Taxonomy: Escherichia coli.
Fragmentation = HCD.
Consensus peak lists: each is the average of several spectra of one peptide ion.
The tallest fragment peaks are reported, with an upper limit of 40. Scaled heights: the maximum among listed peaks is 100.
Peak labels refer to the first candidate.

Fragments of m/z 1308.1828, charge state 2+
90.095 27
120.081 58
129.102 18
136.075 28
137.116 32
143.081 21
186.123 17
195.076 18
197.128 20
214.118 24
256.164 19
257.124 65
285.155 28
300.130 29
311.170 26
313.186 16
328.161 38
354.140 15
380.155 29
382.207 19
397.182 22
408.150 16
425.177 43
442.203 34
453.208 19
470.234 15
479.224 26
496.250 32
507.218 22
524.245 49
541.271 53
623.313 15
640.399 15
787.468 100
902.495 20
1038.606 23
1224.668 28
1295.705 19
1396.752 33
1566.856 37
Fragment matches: [(256.164, "y2+"), (640.399, "y6+"), (787.468, "y7+"), (902.495, "y8+"), (1038.606, "y9+"), (1224.668, "y11+"), (1295.705, "y12+"), (1396.752, "y13+"), (1566.856, "y15+"), (143.081, "b2+"), (257.124, "b3+"), (328.161, "b4+"), (442.203, "b5+"), (541.271, "b6+"), (425.177, "b5-NH3+"), (524.245, "b6-NH3+"), (623.313, "b7-NH3+"), (186.123, "NV-CO internal"), (214.118, "NV internal"), (285.155, "ANV internal"), (300.130, "NAN internal"), (313.186, "NVV internal"), (120.081, "imm. F")]
Possible peptides:
  AANANVVFFDGITAGEK(+8.01)DFSALIAR(+10.01) | 99%
Calculated monoisotopic mass: 2614.3510 Da; Source protein: Leucine-specific-binding protein (livK, P04816); Taxon: Escherichia coli; Order taken from the database: V7-D10, G11-I12, G15-E16, S20-I23, A24-R25